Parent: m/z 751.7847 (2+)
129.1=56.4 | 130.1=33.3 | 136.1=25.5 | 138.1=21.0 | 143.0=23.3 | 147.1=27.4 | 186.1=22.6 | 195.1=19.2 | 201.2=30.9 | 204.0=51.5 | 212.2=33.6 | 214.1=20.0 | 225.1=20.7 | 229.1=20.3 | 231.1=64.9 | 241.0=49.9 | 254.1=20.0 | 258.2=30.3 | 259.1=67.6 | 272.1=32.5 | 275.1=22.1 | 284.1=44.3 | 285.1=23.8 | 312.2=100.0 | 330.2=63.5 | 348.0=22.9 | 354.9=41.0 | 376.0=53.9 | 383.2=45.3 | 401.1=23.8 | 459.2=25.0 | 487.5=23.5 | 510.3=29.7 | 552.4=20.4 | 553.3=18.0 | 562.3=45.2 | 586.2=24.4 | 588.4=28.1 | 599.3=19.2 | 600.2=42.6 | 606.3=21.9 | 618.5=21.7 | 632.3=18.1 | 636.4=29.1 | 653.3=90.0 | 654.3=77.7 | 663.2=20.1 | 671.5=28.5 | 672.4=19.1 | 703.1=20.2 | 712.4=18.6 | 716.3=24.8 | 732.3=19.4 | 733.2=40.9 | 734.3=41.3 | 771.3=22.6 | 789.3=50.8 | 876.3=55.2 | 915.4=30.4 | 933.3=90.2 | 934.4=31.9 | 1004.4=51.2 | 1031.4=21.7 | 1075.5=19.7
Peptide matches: {"EEAAAGSGS[+79.9663]TGEGDGK": "80%", "EEAAAGSGST[+79.9663]GEGDGK": "10%", "EEAAAGS[+79.9663]GSTGEGDGK": "5%"}
Protein match: 26S proteasome non-ATPase regulatory subunit 3 (Psmd3, P14685)
Protein positions: 37-52
Species: Mus musculus
Neutral mass: 1501.555 Da
Fragment annotation, taking the likeliest candidate:
129.1=56.4 y1-H2O | 130.1=33.3 ? | 136.1=25.5 ? | 138.1=21.0 ? | 143.0=23.3 ? | 147.1=27.4 y1 | 186.1=22.6 y2-H2O | 195.1=19.2 ? | 201.2=30.9 ? | 204.0=51.5 y2 | 212.2=33.6 ? | 214.1=20.0 ? | 225.1=20.7 ? | 229.1=20.3 ? | 231.1=64.9 a2 | 241.0=49.9 b2-H2O | 254.1=20.0 ? | 258.2=30.3 ? | 259.1=67.6 b2 | 272.1=32.5 ? | 275.1=22.1 ? | 284.1=44.3 ? | 285.1=23.8 ? | 312.2=100.0 b3-H2O | 330.2=63.5 b3 | 348.0=22.9 ? | 354.9=41.0 ? | 376.0=53.9 ? | 383.2=45.3 b4-H2O | 401.1=23.8 b4 | 459.2=25.0 ? | 487.5=23.5 ? | 510.3=29.7 ? | 552.4=20.4 ? | 553.3=18.0 ? | 562.3=45.2 y6 | 586.2=24.4 ? | 588.4=28.1 ? | 599.3=19.2 ? | 600.2=42.6 ? | 606.3=21.9 ? | 618.5=21.7 ? | 632.3=18.1 ? | 636.4=29.1 ? | 653.3=90.0 ? | 654.3=77.7 ? | 663.2=20.1 ? | 671.5=28.5 ? | 672.4=19.1 ? | 703.1=20.2 prec-H3PO4^2 | 712.4=18.6 ? | 716.3=24.8 ? | 732.3=19.4 y8-H3PO4 | 733.2=40.9 ? | 734.3=41.3 ? | 771.3=22.6 ? | 789.3=50.8 y9-H3PO4 | 876.3=55.2 y10-H3PO4 | 915.4=30.4 ? | 933.3=90.2 y11-H3PO4 | 934.4=31.9 y11-H3PO4+i | 1004.4=51.2 y12-H3PO4 | 1031.4=21.7 y11 | 1075.5=19.7 y13-H3PO4

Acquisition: Taxon: Mus musculus. The peptides were measured on Orbitrap Fusion Lumos. Fragment masses are of low resolution, good to about 0.5 m/z.